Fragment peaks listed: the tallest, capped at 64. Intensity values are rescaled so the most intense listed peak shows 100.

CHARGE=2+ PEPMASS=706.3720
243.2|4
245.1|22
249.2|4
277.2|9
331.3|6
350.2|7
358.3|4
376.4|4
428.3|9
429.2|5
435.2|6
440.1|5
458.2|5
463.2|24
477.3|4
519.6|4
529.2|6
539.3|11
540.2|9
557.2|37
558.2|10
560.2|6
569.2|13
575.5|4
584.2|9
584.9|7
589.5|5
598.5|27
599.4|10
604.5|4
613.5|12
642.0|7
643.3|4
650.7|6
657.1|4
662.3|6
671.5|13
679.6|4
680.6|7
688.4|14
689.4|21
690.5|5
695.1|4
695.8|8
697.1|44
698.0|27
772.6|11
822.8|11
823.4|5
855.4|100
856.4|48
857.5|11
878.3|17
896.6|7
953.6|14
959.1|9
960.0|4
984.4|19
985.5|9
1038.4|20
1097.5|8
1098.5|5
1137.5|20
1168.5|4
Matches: {"VSQLEPSAENLPK": "almost certain, 99%"}
Modified residues: none | Precursor error: -4.3 ppm | Explained intensity: 44% | Bond coverage: 6 of 12 | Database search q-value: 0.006
Annotation: 428.3 = b4, 529.2 = a5, 539.3 = b5-H2O, 557.2 = b5, 558.2 = b5 M+1, 613.5 = y11^2, 657.1 = y12^2, 697.1 = prec-H2O^2, 855.4 = y8, 856.4 = y8 M+1, 984.4 = y9, 985.5 = y9 M+1, 1038.4 = b10-NH3, 1097.5 = y10, 1098.5 = y10 M+1, 1168.5 = b11

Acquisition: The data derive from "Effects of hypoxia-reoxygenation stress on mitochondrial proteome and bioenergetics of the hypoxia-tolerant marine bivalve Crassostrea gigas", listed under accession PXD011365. Taxonomy: Magallana gigas. The study asks how hypoxia-reoxygenation stress changes mitochondrial function and the mitochondrial proteome and phosphoproteome of the hypoxia-tolerant Pacific oyster. Gill mitochondria from oysters exposed to normoxia (control), 24 h hypoxia, or hypoxia followed by 1 h reoxygenation were analysed. Total mitochondrial proteome (n=3 per condition) and phosphoprotein-enriched fractions (n=5 per condition) were measured. Experimental condition: material: gill mitochondria; extract: phosphoprotein-enriched mitochondrial proteins. The proteins underwent trypsin digestion. The spectra were recorded with CID fragmentation. Low-resolution MS/MS; allow 0.5 m/z on fragment masses.